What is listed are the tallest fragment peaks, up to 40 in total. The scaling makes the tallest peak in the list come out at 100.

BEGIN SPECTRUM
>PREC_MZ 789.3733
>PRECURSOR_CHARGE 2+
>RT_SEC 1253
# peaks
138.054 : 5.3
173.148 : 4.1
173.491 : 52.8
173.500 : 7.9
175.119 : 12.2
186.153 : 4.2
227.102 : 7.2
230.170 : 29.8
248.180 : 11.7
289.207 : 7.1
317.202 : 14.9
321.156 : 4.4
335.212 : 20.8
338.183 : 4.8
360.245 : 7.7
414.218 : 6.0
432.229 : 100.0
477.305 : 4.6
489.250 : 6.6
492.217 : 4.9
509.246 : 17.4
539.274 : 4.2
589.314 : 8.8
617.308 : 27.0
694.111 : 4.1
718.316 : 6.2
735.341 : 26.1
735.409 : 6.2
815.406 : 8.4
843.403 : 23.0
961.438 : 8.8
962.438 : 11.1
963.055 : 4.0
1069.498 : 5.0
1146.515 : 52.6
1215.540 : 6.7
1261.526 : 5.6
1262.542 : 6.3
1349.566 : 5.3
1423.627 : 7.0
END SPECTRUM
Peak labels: 175.119 y1, 338.183 y2, 509.246 y4, 735.341 y6, 961.438 y8, 1146.515 y10, 317.202 b1, 432.229 b2, 489.250 b3, 617.308 b4, 843.403 b6, 1069.498 b8, 321.156 y2-NH3, 492.217 y4-NH3, 718.316 y6-NH3, 414.218 b2-H2O, 289.207 a1, 589.314 a4, 815.406 a6, 227.102 int. PE, 230.170 intact tag
Shortlist: {"(+229.16)-SN(+0.98)GQPEPEGNYR": 0.99}
Modifications: a TMT 6/10/11-plex tag on the N-terminus and deamidation on N2
Calculated monoisotopic mass: 1576.7321 Da
Matched intensity: 68%
Bond coverage: 8 of 11
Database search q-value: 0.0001

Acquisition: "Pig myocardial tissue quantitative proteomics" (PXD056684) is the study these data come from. Sampled organism(s): Sus scrofa domesticus. Recorded for this sample: strain: Large White; material: myocardial tissue. The digestion used trypsin. Tandem mass spectra were obtained on Orbitrap Fusion by means of HCD fragmentation.